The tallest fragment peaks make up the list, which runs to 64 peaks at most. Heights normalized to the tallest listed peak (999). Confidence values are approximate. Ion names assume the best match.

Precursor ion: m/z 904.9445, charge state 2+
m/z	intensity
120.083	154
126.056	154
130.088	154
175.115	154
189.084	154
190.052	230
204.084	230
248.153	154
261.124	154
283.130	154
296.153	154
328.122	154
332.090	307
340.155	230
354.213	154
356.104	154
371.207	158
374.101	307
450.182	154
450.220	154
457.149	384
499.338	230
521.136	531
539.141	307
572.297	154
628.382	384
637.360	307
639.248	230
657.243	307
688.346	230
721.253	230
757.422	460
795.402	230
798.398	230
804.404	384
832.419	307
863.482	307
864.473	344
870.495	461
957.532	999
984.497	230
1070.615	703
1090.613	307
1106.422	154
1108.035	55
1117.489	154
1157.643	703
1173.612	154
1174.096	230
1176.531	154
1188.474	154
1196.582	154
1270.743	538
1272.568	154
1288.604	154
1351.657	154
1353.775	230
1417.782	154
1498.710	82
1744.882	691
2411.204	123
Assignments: [(190.052, "b(1)"), (374.101, "b(3)-H2O"), (499.338, "y(4)"), (521.136, "b(4)-H2O"), (539.141, "b(4)"), (628.382, "y(5)"), (721.253, "b(6)-H2O"), (757.422, "y(6)"), (870.495, "y(7)"), (957.532, "y(8)"), (1070.615, "y(9)"), (1157.643, "y(10)"), (1270.743, "y(11)"), (1353.775, "y(12)-CH4SO"), (1417.782, "y(12)")]
Top candidate: (+42.01)-M(+15.99)DSM(+15.99)LSLSLEEPVKR (firm)
Theoretical neutral mass: 1807.8696 Da
Error: +2.7 ppm
Cleavages seen: 10 of 14
Stretches of unproven order: D2-S3, P12-R15

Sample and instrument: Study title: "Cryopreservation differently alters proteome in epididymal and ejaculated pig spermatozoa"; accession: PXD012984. Species of origin: Sus scrofa domesticus. The study compares the proteome of fresh and frozen-thawed boar spermatozoa taken from the cauda epididymis and from the ejaculate of the same boars, which differ in how well they survive freezing. Four sperm sources (fresh and frozen-thawed, epididymal and ejaculated) were quantified by SWATH with three technical replicates each. Sample details: material: spermatozoa. Protein cleavage by trypsin. MS used: TripleTOF 5600.